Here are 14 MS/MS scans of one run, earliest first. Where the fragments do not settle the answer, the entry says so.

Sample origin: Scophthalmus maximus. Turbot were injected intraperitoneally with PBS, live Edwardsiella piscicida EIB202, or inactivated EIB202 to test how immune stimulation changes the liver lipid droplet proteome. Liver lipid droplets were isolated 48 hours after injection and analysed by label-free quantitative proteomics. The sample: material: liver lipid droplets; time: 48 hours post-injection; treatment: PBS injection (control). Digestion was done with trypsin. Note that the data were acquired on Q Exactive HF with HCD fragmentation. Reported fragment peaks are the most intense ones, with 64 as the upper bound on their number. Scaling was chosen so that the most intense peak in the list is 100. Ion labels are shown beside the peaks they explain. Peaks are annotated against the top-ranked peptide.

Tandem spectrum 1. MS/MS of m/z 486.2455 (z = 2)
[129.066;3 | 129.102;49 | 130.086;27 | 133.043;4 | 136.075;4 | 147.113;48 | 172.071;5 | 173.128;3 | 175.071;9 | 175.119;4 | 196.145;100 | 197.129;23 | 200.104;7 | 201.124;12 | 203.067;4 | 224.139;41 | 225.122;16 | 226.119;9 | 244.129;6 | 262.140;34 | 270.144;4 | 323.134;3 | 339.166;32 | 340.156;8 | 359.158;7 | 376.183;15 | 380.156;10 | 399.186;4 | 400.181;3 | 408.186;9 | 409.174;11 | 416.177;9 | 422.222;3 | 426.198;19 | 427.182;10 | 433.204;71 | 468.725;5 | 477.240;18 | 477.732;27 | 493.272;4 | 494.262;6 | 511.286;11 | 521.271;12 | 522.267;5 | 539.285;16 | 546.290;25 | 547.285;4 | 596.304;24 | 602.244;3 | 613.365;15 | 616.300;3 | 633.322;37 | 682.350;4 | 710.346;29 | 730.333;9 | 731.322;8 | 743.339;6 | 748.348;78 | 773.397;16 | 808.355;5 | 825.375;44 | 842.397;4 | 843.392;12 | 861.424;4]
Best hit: none found

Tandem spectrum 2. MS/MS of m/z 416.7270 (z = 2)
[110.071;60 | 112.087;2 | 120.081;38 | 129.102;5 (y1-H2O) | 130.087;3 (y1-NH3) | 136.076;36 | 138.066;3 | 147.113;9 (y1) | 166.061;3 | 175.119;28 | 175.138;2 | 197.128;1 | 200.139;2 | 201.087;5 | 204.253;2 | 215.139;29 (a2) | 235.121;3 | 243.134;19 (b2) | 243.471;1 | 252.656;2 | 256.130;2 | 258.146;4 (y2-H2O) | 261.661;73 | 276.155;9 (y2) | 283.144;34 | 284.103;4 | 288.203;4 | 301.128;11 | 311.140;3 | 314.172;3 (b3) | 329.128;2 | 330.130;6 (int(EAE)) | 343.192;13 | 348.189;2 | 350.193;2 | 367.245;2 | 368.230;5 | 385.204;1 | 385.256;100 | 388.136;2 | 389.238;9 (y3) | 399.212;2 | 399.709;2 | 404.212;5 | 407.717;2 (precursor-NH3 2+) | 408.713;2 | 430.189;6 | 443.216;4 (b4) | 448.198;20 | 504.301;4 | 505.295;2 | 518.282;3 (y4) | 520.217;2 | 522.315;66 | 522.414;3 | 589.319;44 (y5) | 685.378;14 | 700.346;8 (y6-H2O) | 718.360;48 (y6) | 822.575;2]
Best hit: IEAELEK as its M+1 isotope
Assignment confidence: 99%
Formula: C36H62N8O14
Calculated mass: 830.4385 Da
Backbone bonds with an ion: 6 of 6

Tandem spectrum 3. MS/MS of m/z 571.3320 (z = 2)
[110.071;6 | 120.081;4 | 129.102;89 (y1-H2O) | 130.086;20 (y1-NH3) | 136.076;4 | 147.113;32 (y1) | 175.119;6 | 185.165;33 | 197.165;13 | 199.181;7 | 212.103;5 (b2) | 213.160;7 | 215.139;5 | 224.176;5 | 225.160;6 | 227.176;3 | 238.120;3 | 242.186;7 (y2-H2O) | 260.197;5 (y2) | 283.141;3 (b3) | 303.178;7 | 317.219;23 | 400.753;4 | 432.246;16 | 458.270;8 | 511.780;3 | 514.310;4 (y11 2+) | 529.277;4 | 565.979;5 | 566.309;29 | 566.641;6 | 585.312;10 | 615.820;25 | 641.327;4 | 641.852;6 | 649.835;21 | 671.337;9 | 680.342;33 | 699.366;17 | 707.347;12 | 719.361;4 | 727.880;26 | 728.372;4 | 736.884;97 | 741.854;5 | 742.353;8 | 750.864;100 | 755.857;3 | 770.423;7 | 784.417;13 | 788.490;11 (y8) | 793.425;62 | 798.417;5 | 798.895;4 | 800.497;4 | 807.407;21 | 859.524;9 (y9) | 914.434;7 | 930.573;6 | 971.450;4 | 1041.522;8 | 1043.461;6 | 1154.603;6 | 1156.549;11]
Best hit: (+57.02)-GPAAGGTVITIK
Assignment confidence: 40%
Lower-ranked matches: something unlisted 60%

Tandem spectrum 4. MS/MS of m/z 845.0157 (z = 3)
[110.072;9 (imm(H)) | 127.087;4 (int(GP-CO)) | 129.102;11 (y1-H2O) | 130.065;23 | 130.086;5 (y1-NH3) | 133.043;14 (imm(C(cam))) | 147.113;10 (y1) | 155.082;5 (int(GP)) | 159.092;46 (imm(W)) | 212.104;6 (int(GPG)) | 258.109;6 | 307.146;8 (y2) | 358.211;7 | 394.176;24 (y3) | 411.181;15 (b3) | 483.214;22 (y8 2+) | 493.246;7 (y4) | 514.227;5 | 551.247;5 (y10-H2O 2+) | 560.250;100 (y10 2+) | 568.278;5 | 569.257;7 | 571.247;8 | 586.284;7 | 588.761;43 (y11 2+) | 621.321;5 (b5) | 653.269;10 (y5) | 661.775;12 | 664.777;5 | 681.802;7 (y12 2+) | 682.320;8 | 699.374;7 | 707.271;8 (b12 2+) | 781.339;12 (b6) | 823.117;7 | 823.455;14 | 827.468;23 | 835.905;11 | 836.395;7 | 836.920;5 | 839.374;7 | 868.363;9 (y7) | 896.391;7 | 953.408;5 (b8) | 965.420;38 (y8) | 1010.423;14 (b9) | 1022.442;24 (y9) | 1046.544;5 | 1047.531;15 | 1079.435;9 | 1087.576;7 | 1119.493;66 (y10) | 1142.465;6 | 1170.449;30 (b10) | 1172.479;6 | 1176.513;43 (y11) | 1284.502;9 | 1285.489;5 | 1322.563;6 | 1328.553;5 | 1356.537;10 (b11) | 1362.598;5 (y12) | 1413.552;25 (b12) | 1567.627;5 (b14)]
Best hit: IC(+57.02)HPLC(+57.02)DGGC(+57.02)WGPGPSQC(+57.02)VSC(+57.02)K as its M+1 isotope
Assignment confidence: 99%
Formula: C103H158N32O33S5
Calculated mass: 2531.0273 Da
Backbone bonds with an ion: 16 of 21

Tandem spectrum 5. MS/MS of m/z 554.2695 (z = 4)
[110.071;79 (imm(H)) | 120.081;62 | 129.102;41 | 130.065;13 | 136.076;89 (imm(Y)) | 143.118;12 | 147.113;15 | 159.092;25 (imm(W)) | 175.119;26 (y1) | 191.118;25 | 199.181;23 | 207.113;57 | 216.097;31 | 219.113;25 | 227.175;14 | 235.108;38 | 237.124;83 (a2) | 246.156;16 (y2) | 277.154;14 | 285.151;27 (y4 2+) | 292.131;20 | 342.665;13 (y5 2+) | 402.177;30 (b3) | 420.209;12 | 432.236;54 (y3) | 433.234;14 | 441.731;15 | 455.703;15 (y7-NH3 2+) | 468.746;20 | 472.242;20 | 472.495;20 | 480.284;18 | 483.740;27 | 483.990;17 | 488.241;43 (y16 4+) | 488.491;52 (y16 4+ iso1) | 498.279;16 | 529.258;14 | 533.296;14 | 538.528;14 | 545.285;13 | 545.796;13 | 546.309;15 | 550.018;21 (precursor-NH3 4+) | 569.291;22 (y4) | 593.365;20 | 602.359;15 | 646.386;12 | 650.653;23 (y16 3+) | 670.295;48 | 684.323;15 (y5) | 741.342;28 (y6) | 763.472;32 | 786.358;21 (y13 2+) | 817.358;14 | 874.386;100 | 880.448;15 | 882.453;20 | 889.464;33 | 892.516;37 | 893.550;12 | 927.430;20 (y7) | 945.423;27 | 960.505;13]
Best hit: TYHLKPGTM(+15.99)IEWGN(+0.98)HWAR
Assignment confidence: 75%
Lower-ranked matches: TYHLKP(+15.99)GTMIEWGN(+0.98)HWAR 20%
These differ only in where the modification sits.

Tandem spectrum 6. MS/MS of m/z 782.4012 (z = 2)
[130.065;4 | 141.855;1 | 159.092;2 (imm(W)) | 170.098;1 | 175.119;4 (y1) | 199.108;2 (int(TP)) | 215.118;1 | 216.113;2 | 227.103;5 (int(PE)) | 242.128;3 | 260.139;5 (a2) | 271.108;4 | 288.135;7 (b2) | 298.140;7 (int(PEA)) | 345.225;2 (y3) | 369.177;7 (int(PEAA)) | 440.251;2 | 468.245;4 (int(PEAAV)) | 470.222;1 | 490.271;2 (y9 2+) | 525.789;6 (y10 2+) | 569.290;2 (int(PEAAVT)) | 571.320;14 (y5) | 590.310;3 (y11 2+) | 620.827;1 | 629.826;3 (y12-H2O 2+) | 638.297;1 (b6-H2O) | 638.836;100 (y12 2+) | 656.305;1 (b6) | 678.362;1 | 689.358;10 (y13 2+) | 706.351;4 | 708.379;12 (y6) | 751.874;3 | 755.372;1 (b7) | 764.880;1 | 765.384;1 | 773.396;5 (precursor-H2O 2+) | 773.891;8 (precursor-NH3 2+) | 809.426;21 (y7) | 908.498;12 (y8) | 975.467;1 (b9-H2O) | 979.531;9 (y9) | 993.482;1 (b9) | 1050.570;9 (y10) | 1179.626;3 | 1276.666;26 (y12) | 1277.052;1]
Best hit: WTPEAAVTHPEAVR
Assignment confidence: 99%
Formula: C70H106N20O21
Calculated mass: 1562.7841 Da
Backbone bonds with an ion: 11 of 13

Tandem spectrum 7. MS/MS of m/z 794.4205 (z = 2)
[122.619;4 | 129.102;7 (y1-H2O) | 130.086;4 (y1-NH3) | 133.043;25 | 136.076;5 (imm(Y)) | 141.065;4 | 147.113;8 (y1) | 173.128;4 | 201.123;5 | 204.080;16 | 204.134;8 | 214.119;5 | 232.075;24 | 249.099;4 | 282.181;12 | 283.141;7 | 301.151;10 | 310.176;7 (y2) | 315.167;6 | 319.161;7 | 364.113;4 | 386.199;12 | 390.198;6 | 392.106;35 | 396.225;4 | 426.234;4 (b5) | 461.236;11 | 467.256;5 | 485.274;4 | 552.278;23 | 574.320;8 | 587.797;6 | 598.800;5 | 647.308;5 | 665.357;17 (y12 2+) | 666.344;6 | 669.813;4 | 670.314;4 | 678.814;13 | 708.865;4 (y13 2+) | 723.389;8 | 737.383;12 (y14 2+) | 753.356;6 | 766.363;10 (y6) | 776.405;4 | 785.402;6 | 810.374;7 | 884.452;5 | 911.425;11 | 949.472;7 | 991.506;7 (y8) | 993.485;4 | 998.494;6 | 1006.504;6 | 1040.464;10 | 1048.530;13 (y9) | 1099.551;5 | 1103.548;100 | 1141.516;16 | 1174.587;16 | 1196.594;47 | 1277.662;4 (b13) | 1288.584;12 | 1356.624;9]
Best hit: LGSPALGPKPPMMYK as its M+1 isotope
Assignment confidence: 90%
Formula: C73H119N17O18S2
Calculated mass: 1585.8360 Da
Backbone bonds with an ion: 9 of 14

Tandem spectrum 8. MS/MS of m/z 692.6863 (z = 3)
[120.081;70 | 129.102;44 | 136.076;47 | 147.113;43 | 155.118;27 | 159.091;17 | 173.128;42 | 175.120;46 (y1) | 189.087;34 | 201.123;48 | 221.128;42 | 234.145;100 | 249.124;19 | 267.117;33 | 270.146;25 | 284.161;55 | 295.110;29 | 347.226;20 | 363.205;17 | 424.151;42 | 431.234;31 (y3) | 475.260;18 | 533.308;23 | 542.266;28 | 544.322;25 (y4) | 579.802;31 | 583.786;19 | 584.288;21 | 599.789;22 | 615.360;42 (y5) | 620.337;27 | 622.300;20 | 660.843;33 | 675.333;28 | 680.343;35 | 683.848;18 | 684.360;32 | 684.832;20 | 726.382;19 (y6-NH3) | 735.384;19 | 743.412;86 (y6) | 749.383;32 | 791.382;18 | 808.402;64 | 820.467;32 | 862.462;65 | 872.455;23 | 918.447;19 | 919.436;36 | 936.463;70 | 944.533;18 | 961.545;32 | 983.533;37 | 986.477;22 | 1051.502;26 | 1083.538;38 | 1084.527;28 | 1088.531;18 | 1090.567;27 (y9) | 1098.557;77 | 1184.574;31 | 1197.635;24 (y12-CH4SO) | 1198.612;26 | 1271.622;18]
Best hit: LPVSMGASAGGGM(+15.99)SIQAIQQR as its M+1 isotope
Assignment confidence: 75%
Lower-ranked matches: LPVSM(+15.99)GASAGGGMSIQAIQQR as its M+1 isotope 15%
These differ only in where the modification sits.

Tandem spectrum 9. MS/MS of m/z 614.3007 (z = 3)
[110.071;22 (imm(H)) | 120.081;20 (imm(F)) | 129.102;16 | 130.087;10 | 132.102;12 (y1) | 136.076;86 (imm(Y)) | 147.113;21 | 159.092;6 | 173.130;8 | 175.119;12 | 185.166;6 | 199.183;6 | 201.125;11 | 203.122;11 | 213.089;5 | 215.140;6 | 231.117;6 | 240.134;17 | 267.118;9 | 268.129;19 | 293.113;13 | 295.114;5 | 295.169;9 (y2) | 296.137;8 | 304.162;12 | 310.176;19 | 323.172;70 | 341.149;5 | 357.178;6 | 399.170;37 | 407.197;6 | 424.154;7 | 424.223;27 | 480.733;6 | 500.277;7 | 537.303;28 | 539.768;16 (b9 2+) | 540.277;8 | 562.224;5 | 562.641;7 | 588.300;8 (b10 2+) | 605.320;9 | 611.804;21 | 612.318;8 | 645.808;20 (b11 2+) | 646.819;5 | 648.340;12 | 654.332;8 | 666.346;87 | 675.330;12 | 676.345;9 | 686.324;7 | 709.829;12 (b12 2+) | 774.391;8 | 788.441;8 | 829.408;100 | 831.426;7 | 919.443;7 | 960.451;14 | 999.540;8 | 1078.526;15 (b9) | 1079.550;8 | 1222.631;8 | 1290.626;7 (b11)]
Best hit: FIHLLHSDDPDQQYL
Assignment confidence: 70%
Lower-ranked matches: something unlisted 30%

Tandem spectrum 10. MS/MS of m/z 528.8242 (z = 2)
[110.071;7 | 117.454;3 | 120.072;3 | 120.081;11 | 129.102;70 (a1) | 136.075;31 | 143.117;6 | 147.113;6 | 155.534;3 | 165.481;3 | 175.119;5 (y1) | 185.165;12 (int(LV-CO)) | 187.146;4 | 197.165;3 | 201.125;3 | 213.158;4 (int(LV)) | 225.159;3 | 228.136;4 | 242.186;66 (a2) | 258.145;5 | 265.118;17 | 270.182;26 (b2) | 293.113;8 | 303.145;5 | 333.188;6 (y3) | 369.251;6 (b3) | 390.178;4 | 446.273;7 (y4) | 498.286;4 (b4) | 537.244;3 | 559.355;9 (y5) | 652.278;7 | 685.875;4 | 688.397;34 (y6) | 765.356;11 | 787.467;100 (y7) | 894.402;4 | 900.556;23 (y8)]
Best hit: (+57.02)-VLVEILASR
Assignment confidence: 85%
Lower-ranked matches: something unlisted 15%
Formula: C47H85N13O14
Calculated mass: 1055.6339 Da
Backbone bonds with an ion: 7 of 8

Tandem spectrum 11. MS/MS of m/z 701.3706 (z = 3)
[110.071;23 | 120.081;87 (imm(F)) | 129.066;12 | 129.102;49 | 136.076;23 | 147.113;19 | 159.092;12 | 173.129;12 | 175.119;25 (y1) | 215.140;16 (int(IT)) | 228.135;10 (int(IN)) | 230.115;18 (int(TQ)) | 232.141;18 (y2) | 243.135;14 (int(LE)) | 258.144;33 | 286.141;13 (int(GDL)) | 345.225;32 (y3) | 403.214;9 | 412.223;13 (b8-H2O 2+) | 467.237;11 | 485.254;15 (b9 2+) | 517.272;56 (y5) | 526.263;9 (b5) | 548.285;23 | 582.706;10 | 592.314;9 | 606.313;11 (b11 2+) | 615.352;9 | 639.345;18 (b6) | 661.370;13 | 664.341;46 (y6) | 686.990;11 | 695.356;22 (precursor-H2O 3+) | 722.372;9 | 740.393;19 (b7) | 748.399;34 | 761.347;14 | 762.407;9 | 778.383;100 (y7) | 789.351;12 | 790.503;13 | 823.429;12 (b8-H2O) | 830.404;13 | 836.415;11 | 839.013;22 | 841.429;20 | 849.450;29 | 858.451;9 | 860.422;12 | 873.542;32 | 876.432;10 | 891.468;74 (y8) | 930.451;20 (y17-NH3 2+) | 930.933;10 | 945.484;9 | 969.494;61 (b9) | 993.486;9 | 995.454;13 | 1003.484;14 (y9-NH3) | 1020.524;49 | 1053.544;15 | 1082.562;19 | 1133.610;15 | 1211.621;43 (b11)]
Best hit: KPANDITTQLEINFGDLGR
Assignment confidence: 99%
Formula: C91H148N26O31
Calculated mass: 2101.0804 Da
Backbone bonds with an ion: 11 of 18

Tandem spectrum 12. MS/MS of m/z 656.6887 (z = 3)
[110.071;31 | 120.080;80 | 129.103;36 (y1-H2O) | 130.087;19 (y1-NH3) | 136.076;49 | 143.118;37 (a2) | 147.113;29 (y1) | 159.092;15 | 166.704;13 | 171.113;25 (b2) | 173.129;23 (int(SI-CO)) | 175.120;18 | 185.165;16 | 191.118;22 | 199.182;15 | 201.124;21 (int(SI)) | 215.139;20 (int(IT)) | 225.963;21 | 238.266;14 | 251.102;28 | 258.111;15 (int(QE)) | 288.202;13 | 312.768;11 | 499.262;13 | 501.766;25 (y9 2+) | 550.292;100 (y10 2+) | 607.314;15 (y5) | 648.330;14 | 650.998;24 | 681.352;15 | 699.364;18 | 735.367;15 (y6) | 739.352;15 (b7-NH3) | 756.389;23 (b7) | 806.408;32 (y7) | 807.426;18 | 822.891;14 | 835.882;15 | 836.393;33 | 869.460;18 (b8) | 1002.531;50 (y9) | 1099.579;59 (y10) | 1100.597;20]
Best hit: AVSIQEQLPPVAQDMITK
Assignment confidence: 90%
Formula: C86H146N22O28S
Calculated mass: 1967.0398 Da
Backbone bonds with an ion: 8 of 17

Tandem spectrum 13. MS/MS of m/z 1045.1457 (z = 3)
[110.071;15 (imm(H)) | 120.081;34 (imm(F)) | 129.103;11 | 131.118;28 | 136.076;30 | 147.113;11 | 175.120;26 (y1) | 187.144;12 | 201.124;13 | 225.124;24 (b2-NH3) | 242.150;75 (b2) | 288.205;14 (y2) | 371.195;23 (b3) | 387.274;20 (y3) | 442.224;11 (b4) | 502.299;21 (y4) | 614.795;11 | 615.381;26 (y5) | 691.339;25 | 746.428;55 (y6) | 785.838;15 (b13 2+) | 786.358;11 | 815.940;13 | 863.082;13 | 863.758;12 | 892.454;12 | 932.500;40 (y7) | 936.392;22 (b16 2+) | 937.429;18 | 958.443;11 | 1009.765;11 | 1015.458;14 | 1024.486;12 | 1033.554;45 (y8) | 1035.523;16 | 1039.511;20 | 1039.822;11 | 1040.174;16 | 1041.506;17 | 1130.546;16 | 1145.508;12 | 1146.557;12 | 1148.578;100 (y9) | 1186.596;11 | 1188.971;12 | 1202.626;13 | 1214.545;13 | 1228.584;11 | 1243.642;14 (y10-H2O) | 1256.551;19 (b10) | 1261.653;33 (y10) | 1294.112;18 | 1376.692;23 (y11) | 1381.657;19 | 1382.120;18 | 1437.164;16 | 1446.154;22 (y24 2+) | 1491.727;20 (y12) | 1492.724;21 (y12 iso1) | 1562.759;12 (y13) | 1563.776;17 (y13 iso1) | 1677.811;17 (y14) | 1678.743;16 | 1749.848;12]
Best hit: LQEAC(+57.02)NQHQFQADADDIDTWMLDVLR as its M+1 isotope
Assignment confidence: 99%
Formula: C133H202N38O46S2
Calculated mass: 3131.4077 Da
Backbone bonds with an ion: 18 of 25

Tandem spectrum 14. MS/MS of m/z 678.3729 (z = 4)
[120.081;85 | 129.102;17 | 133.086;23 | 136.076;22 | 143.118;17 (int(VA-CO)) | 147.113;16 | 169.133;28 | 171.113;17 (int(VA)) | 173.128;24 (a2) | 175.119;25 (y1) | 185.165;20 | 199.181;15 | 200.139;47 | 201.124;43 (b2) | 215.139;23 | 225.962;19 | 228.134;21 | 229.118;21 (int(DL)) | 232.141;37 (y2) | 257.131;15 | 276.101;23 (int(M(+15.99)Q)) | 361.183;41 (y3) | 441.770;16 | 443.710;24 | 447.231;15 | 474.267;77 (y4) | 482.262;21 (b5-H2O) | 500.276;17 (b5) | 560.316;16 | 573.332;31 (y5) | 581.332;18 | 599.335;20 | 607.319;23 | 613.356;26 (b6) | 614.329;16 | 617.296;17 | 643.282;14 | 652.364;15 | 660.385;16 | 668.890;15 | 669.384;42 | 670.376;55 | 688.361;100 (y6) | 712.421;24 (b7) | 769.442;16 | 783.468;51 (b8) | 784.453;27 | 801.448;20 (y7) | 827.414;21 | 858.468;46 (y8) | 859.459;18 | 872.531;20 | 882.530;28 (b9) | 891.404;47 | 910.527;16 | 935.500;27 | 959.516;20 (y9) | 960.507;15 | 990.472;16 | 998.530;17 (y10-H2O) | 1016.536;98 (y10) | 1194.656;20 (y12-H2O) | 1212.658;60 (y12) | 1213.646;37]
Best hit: ISLADLVAVVELM(+15.99)QPVGTGLDVLEGR
Assignment confidence: 99%
Formula: C119H204N30O39S
Calculated mass: 2709.4623 Da
Backbone bonds with an ion: 17 of 25